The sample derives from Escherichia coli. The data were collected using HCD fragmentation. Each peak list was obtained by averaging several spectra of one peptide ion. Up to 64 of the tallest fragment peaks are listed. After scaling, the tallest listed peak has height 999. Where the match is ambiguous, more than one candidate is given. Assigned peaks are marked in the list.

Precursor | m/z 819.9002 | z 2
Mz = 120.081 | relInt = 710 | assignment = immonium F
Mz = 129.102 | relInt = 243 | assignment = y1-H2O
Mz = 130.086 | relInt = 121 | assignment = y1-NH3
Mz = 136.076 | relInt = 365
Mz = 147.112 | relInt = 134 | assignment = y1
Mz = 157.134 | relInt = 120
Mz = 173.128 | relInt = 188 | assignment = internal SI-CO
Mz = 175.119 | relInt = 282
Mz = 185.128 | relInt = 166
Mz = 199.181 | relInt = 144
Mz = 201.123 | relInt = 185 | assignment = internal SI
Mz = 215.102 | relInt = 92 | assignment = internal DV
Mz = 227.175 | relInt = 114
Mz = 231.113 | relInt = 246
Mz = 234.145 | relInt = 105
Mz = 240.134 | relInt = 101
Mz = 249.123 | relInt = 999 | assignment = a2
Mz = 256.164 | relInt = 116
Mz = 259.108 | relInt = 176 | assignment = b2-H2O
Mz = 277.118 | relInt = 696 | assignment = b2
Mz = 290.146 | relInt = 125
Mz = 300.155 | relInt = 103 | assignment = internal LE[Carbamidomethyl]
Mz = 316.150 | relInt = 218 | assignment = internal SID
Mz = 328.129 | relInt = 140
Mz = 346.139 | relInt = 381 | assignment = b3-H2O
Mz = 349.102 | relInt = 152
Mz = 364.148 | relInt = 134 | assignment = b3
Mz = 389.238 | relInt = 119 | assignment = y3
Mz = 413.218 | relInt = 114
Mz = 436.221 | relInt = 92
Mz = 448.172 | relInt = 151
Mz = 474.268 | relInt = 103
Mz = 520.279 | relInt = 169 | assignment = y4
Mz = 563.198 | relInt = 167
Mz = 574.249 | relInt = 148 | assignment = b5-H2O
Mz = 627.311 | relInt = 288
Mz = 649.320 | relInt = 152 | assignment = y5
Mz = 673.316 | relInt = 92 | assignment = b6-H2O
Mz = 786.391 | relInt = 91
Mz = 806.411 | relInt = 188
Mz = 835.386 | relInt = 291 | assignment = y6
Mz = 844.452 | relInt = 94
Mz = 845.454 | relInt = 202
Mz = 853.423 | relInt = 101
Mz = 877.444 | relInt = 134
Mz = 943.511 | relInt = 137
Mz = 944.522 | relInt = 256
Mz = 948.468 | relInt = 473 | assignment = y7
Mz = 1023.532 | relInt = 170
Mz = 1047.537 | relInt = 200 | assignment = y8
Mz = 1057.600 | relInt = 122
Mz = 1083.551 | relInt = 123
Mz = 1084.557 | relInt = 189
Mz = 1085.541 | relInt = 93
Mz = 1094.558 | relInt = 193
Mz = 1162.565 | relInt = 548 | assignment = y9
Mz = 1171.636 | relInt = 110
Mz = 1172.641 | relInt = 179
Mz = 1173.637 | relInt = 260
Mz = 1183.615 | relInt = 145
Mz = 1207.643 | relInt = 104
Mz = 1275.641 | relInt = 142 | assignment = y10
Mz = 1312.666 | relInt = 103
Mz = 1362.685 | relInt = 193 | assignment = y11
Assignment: EFSIDVLE[Carbamidomethyl]EMLEK
Reliability: 0.90
Elemental formula: C72H115N15O26S
Theoretical neutral mass: 1637.7858 Da
Bond coverage: 10 of 12
Protein: DNA-binding protein StpA (stpA, P0ACG1)
Location: 20-32
Taxon: Escherichia coli